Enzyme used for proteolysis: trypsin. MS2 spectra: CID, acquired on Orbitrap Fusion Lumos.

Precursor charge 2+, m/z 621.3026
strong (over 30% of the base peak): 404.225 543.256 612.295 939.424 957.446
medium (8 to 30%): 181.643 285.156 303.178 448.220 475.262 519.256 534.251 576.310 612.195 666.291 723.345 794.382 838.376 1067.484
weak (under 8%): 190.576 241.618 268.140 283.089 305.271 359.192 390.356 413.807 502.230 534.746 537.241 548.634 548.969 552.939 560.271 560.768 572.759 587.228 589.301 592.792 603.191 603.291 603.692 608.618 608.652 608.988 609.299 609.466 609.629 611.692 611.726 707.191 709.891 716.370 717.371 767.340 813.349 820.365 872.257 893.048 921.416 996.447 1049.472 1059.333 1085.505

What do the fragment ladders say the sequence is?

The precursor at m/z 621.3026, charge 2+, has a neutral mass of 1240.591 Da.

Reading the y ions from the C-terminus, with water plus a proton (19.018) as the start:
y? 303.178: +284.160 = possibly Q + R (order not shown)
y? 404.225: +101.047 = T
y? 475.262: +71.037 = A
y? 576.310: +101.048 = T
y? 723.345: +147.035 = M(+15.99)
y? 794.382: +71.037 = A
y? 957.446: +163.064 = Y
y? 1085.505: +128.059 = Q
From the last y ion to the whole peptide (MH+): 156.09 = possibly R, or G + V (order not shown)

Starting from a proton (1.007), the b series reads from the N-terminus:
b? 285.156: +284.149 = possibly Q + R (order not shown)
b? 448.220: +163.064 = Y
b? 519.256: +71.036 = A
b? 666.291: +147.035 = M(+15.99)
b? 767.340: +101.049 = T
b? 838.376: +71.036 = A
b? 939.424: +101.048 = T
b? 996.447: +57.023 = G
b? 1067.484: +71.037 = A
Gap between the last b ion and the whole peptide (MH+, less water): 156.10 = R

What the steps support is (156.09 Da)QYAM(+15.99)TATGAR; they leave the rest open.

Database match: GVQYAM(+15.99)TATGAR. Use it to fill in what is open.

Gap 156.09 -> GV (156.090)
Calculated mass 1240.587 Da; observed 1240.591 Da.

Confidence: 99%
What each peak is:
- b3+, 285.156
- y3+, 303.178
- y4+, 404.225
- b4+, 448.220
- y5+, 475.262
- b5-NH3+, 502.230
- b5+, 519.256
- y10-H2O++, 534.251
- y10-NH3++, 534.746
- y10++, 543.256
- y6+, 576.310
- parent-CH4SO++, 589.301
- y11++, 592.792
- parent-H2O++, 612.295
- b6+, 666.291
- y7+, 723.345
- b7+, 767.340
- y8+, 794.382
- b8-H2O+, 820.365
- b8+, 838.376
- b9-H2O+, 921.416
- b9+, 939.424
- y9+, 957.446
- b10+, 996.447
- b11-H2O+, 1049.472
- b11+, 1067.484
- y10+, 1085.505